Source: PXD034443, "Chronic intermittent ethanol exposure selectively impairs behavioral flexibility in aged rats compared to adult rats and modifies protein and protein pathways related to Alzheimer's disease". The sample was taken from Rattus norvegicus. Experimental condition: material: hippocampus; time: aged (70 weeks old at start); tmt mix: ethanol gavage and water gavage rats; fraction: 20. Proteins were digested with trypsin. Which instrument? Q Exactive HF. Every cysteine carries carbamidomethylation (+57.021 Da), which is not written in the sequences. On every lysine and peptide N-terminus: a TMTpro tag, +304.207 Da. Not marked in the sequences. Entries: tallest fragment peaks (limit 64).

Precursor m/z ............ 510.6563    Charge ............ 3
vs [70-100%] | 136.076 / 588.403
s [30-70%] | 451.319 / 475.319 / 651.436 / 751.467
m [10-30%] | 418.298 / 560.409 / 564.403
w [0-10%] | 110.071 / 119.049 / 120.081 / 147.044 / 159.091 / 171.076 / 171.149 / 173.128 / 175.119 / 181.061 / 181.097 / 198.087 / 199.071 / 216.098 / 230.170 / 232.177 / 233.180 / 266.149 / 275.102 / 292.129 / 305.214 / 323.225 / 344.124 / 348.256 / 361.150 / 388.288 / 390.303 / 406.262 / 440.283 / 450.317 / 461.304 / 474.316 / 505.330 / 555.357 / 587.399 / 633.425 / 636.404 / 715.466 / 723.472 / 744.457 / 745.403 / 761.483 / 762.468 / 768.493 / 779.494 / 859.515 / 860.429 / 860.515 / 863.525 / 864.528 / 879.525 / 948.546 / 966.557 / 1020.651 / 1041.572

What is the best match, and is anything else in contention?
IGIYQSLK
Conf.: very high

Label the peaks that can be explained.
136.076 Y immonium | 198.087 QS-H2O internal | 216.098 QS internal | 292.129 YQ internal | 305.214 cleaved tag | 390.303 a1 | 418.298 b1 | 451.319 y1 | 475.319 b2 | 560.409 a3 | 564.403 y2 | 588.403 b3 | 633.425 y3-H2O | 651.436 y3 | 723.472 a4 | 751.467 b4 | 761.483 y4-H2O | 762.468 y4-NH3 | 779.494 y4 | 879.525 b5 | 948.546 b6-H2O | 966.557 b6

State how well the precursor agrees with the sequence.
The deviation from the calculated m/z of 510.6564 is -0.2 ppm.

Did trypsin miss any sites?
Count: 0.